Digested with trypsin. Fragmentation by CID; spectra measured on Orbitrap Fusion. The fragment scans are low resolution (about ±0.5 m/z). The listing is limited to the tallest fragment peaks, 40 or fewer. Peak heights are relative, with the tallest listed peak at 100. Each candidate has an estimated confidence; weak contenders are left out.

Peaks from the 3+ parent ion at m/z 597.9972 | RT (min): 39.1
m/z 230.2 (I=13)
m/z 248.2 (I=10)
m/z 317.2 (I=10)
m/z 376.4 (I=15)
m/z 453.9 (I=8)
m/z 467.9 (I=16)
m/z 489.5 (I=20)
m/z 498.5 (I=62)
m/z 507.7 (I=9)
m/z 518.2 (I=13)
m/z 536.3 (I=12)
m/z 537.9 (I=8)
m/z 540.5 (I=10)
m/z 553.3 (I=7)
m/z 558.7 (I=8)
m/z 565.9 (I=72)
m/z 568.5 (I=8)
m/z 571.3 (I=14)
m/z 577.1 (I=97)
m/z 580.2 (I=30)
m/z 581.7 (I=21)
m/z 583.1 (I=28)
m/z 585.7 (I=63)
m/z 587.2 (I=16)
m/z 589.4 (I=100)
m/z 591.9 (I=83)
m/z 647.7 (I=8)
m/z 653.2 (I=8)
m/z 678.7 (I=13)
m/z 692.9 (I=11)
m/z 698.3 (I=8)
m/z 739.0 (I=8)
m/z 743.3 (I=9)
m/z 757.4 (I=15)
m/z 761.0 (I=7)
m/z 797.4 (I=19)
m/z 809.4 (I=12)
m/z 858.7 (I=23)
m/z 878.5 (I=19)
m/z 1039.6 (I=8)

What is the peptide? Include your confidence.
(+229.16)-HAEMVHTGLK(+42.01)LER, 98%

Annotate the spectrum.
| m/z | ion |
|---|---|
| 467.9 | b6++ |
| 489.5 | y8-H2O++ |
| 498.5 | y8++ |
| 518.2 | b7++ |
| 537.9 | b8-H2O++ |
| 587.2 | y4 |
| 591.9 | p-H2O+++ |
| 698.3 | b4 |
| 757.4 | y6 |
| 797.4 | b5 |
| 809.4 | b12++ |
| 858.7 | y7 |

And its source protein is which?
Adenylyl cyclase-associated protein 1 (CAP1, Q01518), residues 72 to 84.

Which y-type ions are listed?
y4, y6, y7 and y8.

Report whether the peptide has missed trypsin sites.
Zero.

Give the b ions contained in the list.
b4, b5, b6, b7 and b12.